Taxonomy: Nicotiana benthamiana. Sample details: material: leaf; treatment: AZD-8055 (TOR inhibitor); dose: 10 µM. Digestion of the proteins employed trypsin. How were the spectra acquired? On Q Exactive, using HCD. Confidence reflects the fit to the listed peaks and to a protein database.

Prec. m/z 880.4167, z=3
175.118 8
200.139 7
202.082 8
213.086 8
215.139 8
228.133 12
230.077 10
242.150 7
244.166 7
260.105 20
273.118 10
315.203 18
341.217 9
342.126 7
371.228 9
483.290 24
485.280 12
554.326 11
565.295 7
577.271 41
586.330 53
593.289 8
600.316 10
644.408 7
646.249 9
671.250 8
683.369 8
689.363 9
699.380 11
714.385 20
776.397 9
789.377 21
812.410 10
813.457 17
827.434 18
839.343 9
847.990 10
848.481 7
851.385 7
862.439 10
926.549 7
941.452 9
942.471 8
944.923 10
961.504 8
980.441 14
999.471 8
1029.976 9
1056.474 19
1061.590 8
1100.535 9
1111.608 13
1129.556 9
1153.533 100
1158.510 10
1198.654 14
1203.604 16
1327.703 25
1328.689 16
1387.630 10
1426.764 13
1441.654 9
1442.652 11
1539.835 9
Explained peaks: {"315.203": "y3", "483.290": "y5", "242.150": "y5++", "554.326": "y6", "683.369": "y7", "812.410": "y8", "941.452": "y9", "1056.474": "y10", "1153.533": "y11", "577.271": "y11++", "371.228": "b4", "1129.556": "b10", "1387.630": "b12", "200.139": "y2-H2O", "342.126": "int(PDE)", "671.250": "int(PDEEEA)"}
First choice: GVITLEEC(+57.02)NLEEVPDEEEAPAPAK [0.90]
PTMs: carbamidomethylation on C8; Elemental formula: C112H179N27O44S; Matched intensity: 34%; Backbone bonds with an ion: 11 of 23; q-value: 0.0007; Neutral mass: 2638.228 Da; Residues the ladder does not order: G1-T4, L5-L10, P20-A21, P22-K24